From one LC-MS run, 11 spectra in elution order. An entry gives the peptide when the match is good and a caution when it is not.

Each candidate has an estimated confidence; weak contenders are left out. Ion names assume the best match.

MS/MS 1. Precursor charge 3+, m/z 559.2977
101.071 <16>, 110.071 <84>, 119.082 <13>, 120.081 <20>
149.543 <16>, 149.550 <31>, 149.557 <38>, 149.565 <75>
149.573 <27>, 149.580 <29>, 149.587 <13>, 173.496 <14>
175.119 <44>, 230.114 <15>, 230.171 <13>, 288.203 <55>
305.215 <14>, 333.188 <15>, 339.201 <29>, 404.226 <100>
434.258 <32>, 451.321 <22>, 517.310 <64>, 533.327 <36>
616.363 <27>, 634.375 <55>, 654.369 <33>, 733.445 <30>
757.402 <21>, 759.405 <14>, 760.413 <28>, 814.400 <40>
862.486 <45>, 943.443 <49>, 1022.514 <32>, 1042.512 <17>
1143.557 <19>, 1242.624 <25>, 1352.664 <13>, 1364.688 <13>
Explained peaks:
y1 +R: 175.119
y3 +GT: 333.188
y4 +A: 404.226
y5 +I: 517.310
y6 +H: 654.369
y7 +C(cam): 814.400
y8 +E: 943.443
y9 +V: 1042.512
y10 +T: 1143.557
y11 +V: 1242.624
b1 +(tmtpro)-E: 434.258
b2 +V: 533.327
b3 +T: 634.375
b4 +V: 733.445
b5 +E: 862.486
b6 +C(cam): 1022.514
b3-H2O: 616.363
AGT internal: 230.114
imm H: 110.071
intact tag: 305.215
First choice: (tmtpro)-EVTVEC(cam)HIAGTR [99%]

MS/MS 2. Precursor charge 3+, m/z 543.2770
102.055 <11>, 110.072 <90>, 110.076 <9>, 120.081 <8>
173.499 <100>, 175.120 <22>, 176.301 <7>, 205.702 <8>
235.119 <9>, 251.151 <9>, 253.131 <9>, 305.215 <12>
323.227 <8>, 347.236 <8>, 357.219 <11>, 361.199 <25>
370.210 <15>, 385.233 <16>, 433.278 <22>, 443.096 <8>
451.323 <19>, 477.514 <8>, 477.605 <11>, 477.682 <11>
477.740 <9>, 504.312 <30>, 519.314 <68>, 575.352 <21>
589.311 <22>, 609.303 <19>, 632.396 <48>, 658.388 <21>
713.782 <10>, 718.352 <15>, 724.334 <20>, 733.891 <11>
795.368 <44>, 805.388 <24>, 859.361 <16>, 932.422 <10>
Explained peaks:
y1 +R: 175.120
y2 +W: 361.199
y4 +VE: 589.311
y5 +E: 718.352
y6 +S: 805.388
b1 +(tmtpro)-Q: 433.278
b2 +A: 504.312
b3 +A: 575.352
b4-H2O: 658.388
imm E: 102.055
intact tag: 305.215
First choice: (tmtpro)-QAATM(ox)SEVEWR [99%]

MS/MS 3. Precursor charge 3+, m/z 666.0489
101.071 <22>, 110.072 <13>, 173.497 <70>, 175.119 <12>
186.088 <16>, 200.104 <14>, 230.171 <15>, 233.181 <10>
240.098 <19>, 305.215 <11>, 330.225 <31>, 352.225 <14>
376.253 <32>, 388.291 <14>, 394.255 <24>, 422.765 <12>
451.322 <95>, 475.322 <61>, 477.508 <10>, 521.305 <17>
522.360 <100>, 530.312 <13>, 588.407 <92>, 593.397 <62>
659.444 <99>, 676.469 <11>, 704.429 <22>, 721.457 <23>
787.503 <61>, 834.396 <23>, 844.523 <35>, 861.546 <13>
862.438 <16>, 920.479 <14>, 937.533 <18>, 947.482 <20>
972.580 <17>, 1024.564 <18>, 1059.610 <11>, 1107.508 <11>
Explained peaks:
y1 +K(tmtpro): 451.322
y2 +A: 522.360
y3 +A: 593.397
y4 +Q: 721.457
y6 +SE: 937.533
y7 +S: 1024.564
b1 +(tmtpro)-A: 376.253
b2 +V: 475.322
b3 +L: 588.407
b4 +A: 659.444
b5 +Q: 787.503
b6 +G: 844.523
b7 +Q: 972.580
b8 +S: 1059.610
y4-NH3: 704.429
QG internal: 186.088
AQ internal: 200.104
imm Q: 101.071
intact tag: 305.215
First choice: (tmtpro)-AVLAQGQSSEQAAK(tmtpro) [99%]

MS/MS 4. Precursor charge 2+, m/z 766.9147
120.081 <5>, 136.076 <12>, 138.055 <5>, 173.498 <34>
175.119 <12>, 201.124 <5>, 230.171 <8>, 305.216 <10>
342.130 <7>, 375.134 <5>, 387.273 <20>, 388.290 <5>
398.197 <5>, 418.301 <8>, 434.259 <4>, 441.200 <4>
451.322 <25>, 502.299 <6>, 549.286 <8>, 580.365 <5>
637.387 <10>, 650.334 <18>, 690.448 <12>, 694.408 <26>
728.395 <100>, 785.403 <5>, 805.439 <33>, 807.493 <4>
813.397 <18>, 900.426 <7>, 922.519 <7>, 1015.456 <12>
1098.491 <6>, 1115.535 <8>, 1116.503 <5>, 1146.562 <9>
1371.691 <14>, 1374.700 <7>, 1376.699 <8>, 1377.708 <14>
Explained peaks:
y1 +R: 175.119
y3 +VI: 387.273
y4 +D: 502.299
y6 +PE: 728.395
y10: 1115.535
b1 +(tmtpro)-L: 418.301
b5: 805.439
b8 +PED: 1146.562
DPE internal: 342.130
PEDV internal: 441.200
intact tag: 305.216
First choice: (tmtpro)-LNGTDPEDVIR [99%]
Probable second peptide in the scan: (tmtpro)-EDTYSDTC(cam)VDLGGEK(tmtpro), 3+, precursor 766.38. Ions: y1 451.322, b2 549.286, y2 580.365, y3 637.387, b3 650.334, y4 694.408, y5 807.493, b4 813.397, b5 900.426, y6 922.519, b6 1015.456, b7 1116.503

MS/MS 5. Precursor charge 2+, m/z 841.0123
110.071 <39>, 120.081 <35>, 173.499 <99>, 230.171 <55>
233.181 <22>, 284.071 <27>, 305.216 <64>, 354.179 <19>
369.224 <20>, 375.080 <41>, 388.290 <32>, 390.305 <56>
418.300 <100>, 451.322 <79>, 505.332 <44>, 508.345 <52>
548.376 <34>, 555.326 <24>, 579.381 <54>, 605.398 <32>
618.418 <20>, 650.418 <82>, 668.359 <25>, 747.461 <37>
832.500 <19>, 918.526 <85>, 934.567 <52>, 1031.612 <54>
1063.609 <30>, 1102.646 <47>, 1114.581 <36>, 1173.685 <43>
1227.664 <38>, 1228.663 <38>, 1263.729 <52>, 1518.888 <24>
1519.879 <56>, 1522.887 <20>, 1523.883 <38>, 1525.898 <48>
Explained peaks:
y1 +K(tmtpro): 451.322
y2 +G: 508.345
y3 +A: 579.381
y4 +A: 650.418
y7 +GNI: 934.567
y8 +E: 1063.609
y10 +SI: 1263.729
b1 +(tmtpro)-I: 418.300
b2 +S: 505.332
b3 +I: 618.418
b4 +E: 747.461
b6 +GN: 918.526
b7 +I: 1031.612
b8 +A: 1102.646
b9 +A: 1173.685
a1: 390.305
prec-NH3^2: 832.500
intact tag: 305.216
First choice: (tmtpro)-ISIEGNIAAGK(tmtpro) [99%]

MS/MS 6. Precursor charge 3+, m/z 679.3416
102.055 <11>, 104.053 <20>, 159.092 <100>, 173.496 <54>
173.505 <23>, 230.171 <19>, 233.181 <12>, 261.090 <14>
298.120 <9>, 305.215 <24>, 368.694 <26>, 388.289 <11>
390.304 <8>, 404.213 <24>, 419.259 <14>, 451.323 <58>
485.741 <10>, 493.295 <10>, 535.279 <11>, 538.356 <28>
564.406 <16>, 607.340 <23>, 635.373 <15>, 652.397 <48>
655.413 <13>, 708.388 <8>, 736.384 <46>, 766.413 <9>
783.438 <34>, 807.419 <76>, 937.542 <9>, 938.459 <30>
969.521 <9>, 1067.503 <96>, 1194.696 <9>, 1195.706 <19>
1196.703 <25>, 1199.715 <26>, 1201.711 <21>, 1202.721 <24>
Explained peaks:
y1 +K(tmtpro): 451.323
y2 +S: 538.356
y3 +N: 652.397
y4 +M: 783.438
y5 +W: 969.521
b2 +(tmtpro)-ST: 493.295
b3 +N: 607.340
b4 +E: 736.384
b5 +A: 807.419
b6 +M: 938.459
b7 +E: 1067.503
y3-NH3: 635.373
y4-NH3: 766.413
a4: 708.388
ME internal: 261.090
imm E: 102.055
imm M: 104.053
imm W: 159.092
intact tag: 305.215
First choice: (tmtpro)-STNEAMEWMNSK(tmtpro) [99%]

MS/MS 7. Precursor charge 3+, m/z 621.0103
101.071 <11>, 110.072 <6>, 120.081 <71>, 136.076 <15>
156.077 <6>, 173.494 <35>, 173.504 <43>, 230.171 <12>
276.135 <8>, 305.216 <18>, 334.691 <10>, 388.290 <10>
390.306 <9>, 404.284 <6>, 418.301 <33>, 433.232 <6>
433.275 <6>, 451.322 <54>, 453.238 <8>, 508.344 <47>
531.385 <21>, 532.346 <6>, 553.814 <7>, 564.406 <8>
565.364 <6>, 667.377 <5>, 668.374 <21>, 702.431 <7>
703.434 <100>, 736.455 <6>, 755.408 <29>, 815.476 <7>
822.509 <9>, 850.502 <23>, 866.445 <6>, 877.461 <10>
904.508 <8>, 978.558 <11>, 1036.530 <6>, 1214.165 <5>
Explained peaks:
y1 +K(tmtpro): 451.322
y2 +G: 508.344
y3 +C(cam): 668.374
y3^2: 334.691
y4 +S: 755.408
b1 +(tmtpro)-L: 418.301
b2 +L: 531.385
b4 +GD: 703.434
b5 +F: 850.502
b6 +Q: 978.558
y5-NH3: 866.445
y5-H2O^2: 433.232
a1: 390.306
a5: 822.509
FQ internal: 276.135
imm Q: 101.071
imm F: 120.081
intact tag: 305.216
First choice: (tmtpro)-LLGDFQQSC(cam)GK(tmtpro) [99%]

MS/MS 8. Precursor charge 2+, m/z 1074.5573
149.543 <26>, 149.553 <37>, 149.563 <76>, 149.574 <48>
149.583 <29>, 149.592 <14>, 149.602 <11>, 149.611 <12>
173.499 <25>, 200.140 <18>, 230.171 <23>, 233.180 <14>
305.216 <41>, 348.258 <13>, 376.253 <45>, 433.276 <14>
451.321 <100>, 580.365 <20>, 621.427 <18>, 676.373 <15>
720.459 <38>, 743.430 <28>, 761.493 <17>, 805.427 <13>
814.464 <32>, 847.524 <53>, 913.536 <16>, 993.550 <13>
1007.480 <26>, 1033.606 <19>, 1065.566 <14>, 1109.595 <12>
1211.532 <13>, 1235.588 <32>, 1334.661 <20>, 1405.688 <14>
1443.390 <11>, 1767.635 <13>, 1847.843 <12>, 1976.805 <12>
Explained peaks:
y1 +K(tmtpro): 451.321
y2 +E: 580.365
y3 +Y: 743.430
y4 +A: 814.464
y5 +V: 913.536
b1 +(tmtpro)-A: 376.253
b3 +WN: 676.373
b4 +E: 805.427
b6 +SD: 1007.480
b8 +LD: 1235.588
b9 +V: 1334.661
b10 +A: 1405.688
a1: 348.258
prec-H2O^2: 1065.566
intact tag: 305.216
First choice: (tmtpro)-AWNESDLDVAYEK(tmtpro) [99%]

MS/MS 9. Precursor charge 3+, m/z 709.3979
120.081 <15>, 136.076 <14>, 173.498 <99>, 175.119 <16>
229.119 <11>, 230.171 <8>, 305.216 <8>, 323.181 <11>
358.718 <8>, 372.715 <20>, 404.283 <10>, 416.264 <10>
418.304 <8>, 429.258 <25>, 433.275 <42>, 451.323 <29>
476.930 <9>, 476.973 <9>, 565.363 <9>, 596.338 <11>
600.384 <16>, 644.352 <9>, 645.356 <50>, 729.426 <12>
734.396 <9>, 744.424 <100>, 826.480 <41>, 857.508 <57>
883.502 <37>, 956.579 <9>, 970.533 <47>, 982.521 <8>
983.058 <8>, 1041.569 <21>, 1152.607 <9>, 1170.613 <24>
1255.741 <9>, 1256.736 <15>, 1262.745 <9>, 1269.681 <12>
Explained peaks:
y1 +R: 175.119
y3 +QI: 416.264
y5 +AI: 600.384
y6 +E: 729.426
y7 +P: 826.480
y8 +G: 883.502
y9 +S: 970.533
y10 +A: 1041.569
y11 +E: 1170.613
y12 +V: 1269.681
b1 +(tmtpro)-Q: 433.275
b3 +PD: 645.356
b4 +V: 744.424
b5 +I: 857.508
b6 +V: 956.579
y11-H2O: 1152.607
VE internal: 229.119
intact tag: 305.216
First choice: (tmtpro)-QPDVIVEASGPEAIQIR [99%]

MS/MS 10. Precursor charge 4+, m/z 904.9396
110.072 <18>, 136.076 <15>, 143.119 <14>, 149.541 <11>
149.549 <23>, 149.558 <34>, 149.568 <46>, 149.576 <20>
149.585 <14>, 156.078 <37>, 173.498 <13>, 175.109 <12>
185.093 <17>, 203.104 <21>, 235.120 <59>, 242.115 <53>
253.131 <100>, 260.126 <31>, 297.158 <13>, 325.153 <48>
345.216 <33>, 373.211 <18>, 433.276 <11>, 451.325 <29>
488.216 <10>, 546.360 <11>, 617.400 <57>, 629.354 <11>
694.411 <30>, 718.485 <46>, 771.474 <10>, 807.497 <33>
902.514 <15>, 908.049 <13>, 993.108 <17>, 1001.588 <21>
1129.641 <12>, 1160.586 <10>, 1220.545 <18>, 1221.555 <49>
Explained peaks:
y1 +K(tmtpro): 451.325
y3 +NE: 694.411
y4 +I: 807.497
b1 +(tmtpro)-Q: 433.276
b2 +L: 546.360
b3 +A: 617.400
b5 +PG: 771.474
b6 +M: 902.514
b7 +V: 1001.588
b8 +Q: 1129.641
First choice: (tmtpro)-QLAPGMVQQMQSVC(cam)SDC(cam)NGEGEVINEK(tmtpro) [90%]

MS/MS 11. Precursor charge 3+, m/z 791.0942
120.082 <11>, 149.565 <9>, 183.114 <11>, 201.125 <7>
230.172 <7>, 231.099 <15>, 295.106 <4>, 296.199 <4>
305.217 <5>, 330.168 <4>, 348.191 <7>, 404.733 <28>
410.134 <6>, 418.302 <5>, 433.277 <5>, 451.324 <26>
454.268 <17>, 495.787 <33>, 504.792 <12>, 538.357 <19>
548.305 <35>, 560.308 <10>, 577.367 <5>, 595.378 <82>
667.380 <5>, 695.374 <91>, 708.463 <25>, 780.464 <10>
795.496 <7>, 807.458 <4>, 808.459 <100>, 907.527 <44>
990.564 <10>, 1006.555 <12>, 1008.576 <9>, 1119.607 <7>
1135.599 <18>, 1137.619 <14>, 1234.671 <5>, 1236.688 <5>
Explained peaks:
y1 +K(tmtpro): 451.324
y4 +NEN: 808.459
y4^2: 404.733
y6 +IS: 1008.576
y6^2: 504.792
y8 +DI: 1236.688
y6-H2O: 990.564
y6-H2O^2: 495.787
intact tag: 305.217
First choice: (tmtpro)-ERIGYPDDIISNENK(tmtpro) [35%] or (tmtpro)-IC(cam)RQGFPNRIVFQEFR [10%]
The evidence is split between these peptides.

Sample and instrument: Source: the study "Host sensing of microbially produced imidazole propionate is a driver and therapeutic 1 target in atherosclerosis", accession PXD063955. Taxonomy: Mus musculus. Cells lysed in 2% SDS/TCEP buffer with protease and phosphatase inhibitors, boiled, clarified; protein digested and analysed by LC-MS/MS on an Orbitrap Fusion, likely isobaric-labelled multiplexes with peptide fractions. Protein digestion was performed with trypsin. Mass spectrometer Orbitrap Fusion, fragmentation HCD.